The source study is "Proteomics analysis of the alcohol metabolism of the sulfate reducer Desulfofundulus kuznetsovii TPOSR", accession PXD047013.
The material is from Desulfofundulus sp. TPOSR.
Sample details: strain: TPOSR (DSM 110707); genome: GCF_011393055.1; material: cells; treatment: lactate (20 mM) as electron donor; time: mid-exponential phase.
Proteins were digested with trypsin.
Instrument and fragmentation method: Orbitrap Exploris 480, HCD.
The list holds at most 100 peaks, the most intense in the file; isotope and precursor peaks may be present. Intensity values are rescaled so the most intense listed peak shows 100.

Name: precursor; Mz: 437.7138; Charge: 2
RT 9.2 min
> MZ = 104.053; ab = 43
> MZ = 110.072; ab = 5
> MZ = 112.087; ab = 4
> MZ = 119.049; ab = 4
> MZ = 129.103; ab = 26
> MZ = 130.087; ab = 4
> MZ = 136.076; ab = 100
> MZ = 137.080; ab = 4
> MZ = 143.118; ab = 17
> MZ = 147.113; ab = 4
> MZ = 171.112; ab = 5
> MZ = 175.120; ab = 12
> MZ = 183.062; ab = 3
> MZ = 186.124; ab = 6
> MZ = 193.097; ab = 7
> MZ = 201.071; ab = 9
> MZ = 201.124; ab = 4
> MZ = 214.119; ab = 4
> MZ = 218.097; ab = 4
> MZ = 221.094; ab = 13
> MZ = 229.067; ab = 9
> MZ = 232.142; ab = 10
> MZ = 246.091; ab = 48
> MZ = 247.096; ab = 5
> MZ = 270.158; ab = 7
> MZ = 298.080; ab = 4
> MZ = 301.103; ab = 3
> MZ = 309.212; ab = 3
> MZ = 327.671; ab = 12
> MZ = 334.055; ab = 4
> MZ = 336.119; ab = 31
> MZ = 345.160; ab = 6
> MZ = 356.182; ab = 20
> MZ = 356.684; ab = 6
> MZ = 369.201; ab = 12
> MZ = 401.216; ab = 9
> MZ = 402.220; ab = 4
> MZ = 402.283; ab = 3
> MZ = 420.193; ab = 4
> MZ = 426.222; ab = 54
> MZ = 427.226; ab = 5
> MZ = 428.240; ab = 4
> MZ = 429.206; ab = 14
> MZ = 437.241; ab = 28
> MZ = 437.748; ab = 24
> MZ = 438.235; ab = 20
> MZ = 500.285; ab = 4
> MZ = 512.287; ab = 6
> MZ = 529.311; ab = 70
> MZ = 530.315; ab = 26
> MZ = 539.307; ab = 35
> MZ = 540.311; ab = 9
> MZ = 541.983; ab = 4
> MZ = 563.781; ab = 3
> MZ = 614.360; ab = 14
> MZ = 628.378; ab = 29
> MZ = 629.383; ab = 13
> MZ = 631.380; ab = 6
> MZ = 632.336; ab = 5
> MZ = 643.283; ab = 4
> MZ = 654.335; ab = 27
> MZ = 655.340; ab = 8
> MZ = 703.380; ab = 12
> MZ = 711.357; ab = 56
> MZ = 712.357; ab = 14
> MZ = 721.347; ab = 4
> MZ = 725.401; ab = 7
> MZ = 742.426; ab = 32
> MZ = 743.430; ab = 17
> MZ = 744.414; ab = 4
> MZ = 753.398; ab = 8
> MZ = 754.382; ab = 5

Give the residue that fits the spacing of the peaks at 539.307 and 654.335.
The observed gap, 115.028, agrees with the residue mass of aspartate (D), 115.027.

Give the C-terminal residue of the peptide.
Arginine, written R.

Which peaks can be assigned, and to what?
175.120 y1 +R, 232.142 y2 +G, 369.201 y3 +H, 426.222 y4 +G, 539.307 y5 +L, 270.158 y5^2, 654.335 y6 +D, 327.671 y6^2, 711.357 y7 +G, 356.182 y7^2, 221.094 b2 +YG, 336.119 b3 +D, 643.283 b6 +LGH, 193.097 a2, 143.118 internal-LG-CO, 171.112 internal-LG, 110.072 Imm-H, 112.087 Imm-R-NH3, 136.076 Imm-Y, 137.080 Imm-Y+i, 356.684 y7^2+i, 427.226 y4+i, 540.311 y5+i, 655.340 y6+i, 712.357 y7+i

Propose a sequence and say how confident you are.
1) YGDLGHGR [0.99]

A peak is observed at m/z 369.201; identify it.
m/z 369.201 represents y3, namely the last 3 residues (HGR), charge 1+.

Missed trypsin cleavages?
No site was missed.

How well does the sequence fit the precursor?
The calculated value is m/z 437.7119, and the resulting error is +4.3 ppm.